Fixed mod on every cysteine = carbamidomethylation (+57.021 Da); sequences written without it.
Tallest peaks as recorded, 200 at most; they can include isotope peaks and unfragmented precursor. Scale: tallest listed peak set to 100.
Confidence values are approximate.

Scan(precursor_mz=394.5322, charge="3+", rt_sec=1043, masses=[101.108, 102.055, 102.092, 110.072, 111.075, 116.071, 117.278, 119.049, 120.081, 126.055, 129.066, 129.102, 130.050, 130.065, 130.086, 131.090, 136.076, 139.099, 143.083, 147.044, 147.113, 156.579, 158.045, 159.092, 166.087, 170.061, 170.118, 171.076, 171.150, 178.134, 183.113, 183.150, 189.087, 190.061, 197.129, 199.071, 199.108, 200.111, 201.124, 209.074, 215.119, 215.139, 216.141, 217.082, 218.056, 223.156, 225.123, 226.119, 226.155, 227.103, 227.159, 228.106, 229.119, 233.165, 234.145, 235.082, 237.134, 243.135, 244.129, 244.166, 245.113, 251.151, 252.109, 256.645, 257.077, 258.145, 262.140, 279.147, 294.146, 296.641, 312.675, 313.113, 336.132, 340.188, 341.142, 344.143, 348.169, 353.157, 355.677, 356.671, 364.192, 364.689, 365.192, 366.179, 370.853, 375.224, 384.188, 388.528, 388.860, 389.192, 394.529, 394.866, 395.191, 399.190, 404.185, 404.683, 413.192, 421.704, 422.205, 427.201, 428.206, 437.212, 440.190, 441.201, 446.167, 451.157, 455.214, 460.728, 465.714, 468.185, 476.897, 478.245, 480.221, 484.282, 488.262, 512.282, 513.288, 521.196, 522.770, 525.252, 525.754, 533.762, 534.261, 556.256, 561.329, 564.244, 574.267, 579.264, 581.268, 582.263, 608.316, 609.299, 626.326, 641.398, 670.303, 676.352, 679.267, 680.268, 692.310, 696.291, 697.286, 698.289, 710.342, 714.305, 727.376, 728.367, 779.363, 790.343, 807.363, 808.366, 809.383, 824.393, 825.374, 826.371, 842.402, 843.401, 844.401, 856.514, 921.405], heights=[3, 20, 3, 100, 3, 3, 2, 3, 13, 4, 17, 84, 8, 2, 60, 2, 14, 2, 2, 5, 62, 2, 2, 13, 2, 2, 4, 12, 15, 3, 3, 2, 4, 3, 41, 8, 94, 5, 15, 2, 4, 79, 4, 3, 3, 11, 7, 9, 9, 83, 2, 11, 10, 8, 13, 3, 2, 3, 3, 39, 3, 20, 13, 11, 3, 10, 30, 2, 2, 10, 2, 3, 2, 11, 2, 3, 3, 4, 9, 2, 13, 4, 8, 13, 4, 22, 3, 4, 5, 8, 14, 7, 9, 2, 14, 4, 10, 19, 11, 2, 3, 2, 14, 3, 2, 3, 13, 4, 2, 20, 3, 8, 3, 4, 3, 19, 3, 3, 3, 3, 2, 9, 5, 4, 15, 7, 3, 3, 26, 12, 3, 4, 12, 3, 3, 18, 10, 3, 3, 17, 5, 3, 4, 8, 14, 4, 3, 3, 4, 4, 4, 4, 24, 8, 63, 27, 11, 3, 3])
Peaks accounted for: 101.11 imm. K, 102.06 imm. E, 110.07 imm. H, 111.08 imm. H M+1, 129.10 y1-18, 130.09 y1-17, 131.09 y1-17 M+1, 147.11 y1, 189.09 internal N[Deamidated]T-28, 199.07 internal N[Deamidated]T-18, 199.11 a2, 200.11 a2 M+1, 201.12 internal IN[Deamidated]-28, 215.14 internal EI-28, 216.14 internal EI-28 M+1, 217.08 internal N[Deamidated]T, 223.16 internal HL-28, 225.12 internal EI-18, 227.10 b2, 228.11 b2 M+1, 229.12 internal IN[Deamidated], 243.14 internal EI, 244.13 y2-18, 245.11 y2-17, 251.15 internal HL, 252.11 internal NH, 256.65 y4^2, 262.14 y2, 340.19 b3, 353.16 internal TNH, 355.68 y6-17^2, 364.19 y6^2, 365.19 internal NHL, 366.18 internal HLD, 375.22 y3, 388.53 p-18^3, 388.86 p-17^3, 394.53 p^3, 394.87 p^3 M+1, 404.19 b7^2, 404.68 b7^2 M+1, 413.19 y7-17^2, 421.70 y7^2, 422.21 y7^2 M+1, 455.21 b4, 460.73 b8^2, 468.19 internal N[Deamidated]TNH, 478.25 y8^2, 480.22 internal NHLD, 512.28 y4, 513.29 y4 M+1, 533.76 y9-18^2, 534.26 y9-18^2 M+1, 556.26 b5, 608.32 y5-18, 609.30 y5-17, 626.33 y5, 670.30 b6, 710.34 y6-17, 727.38 y6, 779.36 a7, 790.34 b7-17, 807.36 b7, 808.37 b7 M+1, 824.39 y7-18, 825.37 y7-17, 826.37 y7-17 M+1, 842.40 y7, 843.40 y7 M+1, 844.40 y7 M+2
Proposed sequence: PEIN[Deamidated]TNHLDK
ID confidence: 0.99
Elemental formula: C50H80N14O19
Theoretical neutral mass: 1180.5724 Da
Mass error: +2.0 ppm
Share of listed intensity explained: 68%
Bond coverage: 8 of 9
Protein: Isopentenyl-diphosphate Delta-isomerase 1 (IDI1, Q13907)
Position in protein: 2-11
Observed mass: 1180.575 Da
Order not fixed by the main ion series: P1-E2

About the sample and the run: Sample from Homo sapiens. The sample: method: Q Exactive, LC-MS/MS. Proteolytic enzyme: trypsin. Fragmentation type: HCD.